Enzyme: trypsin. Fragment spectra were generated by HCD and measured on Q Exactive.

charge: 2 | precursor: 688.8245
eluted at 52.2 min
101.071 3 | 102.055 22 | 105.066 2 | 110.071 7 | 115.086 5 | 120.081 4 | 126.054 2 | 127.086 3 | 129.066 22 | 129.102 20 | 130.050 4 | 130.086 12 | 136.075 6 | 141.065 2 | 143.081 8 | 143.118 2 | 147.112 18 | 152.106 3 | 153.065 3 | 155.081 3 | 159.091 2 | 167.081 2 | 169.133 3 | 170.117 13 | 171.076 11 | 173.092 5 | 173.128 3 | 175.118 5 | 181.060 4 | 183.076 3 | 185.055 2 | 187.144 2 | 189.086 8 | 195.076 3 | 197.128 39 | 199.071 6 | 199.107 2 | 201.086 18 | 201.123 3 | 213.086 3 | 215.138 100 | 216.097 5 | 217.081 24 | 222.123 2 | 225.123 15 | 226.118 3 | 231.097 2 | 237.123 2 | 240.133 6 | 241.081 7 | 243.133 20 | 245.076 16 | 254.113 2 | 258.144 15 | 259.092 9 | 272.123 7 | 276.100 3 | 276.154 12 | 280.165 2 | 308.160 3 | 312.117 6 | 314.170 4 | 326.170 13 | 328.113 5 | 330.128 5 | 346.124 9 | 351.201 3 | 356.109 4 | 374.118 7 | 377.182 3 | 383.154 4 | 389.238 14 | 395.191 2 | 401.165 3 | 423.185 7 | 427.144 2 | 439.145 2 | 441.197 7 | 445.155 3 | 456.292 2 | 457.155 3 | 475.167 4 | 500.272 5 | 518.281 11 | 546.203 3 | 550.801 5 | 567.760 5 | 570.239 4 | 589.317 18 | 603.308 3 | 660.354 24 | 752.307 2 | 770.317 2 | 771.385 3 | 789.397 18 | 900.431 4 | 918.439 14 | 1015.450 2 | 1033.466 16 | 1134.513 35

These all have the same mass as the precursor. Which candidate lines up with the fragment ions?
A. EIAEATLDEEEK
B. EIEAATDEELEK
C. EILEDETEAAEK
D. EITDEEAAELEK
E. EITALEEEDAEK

EITDEEAAELEK, option D.

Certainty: almost certain
Interpreted peaks:
147.112: y1
276.154: y2
389.238: y3
518.281: y4
589.317: y5
660.354: y6
789.397: y7
918.439: y8
1033.466: y9
1134.513: y10
567.760: y10++
243.133: b2
129.102: y1-H2O
130.086: y1-NH3
258.144: y2-H2O
500.272: y4-H2O
771.385: y7-H2O
900.431: y8-H2O
1015.450: y9-H2O
225.123: b2-H2O
326.170: b3-H2O
441.197: b4-H2O
570.239: b5-H2O
770.317: b7-H2O
102.055: a1
215.138: a2
115.086: int. AA-CO
143.081: int. AA
173.092: int. EA-CO
183.076: int. EA-H2O
189.086: int. TD-CO
199.071: int. TD-H2O
201.086: int. EA
217.081: int. TD
231.097: int. EE-CO
241.081: int. EE-H2O
245.076: int. DE
254.113: int. EAA-H2O
259.092: int. EE
272.123: int. EAA
312.117: int. EEA-H2O
314.170: int. AEL
328.113: int. TDE-H2O
330.128: int. EEA
346.124: int. TDE
356.109: int. DEE-H2O
374.118: int. DEE
401.165: int. EEAA
445.155: int. DEEA
475.167: int. TDEE